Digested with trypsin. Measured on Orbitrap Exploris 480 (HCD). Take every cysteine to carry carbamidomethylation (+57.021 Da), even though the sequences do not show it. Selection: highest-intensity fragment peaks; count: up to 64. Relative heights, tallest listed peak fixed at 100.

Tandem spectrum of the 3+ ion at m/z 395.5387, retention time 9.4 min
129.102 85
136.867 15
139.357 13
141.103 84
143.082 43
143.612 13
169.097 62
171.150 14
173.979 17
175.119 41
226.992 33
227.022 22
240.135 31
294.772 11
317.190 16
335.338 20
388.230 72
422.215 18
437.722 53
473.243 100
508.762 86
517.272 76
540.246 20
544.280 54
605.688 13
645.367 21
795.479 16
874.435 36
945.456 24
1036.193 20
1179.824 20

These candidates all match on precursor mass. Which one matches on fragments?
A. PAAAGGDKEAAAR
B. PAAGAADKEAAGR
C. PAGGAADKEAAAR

Answer: A, PAAAGGDKEAAAR. Count of matched b and y ions: 13 for A, 6 for B and 9 for C.

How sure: 99%
Labelled peaks: {"175.12": "y1", "317.19": "y3", "388.23": "y4", "517.27": "y5", "645.37": "y6", "874.44": "y9", "437.72": "y9²⁺", "473.24": "y10²⁺", "508.76": "y11²⁺", "544.28": "y12²⁺", "169.10": "b2", "240.14": "b3", "540.25": "b7", "141.10": "a2", "143.08": "internal AA"}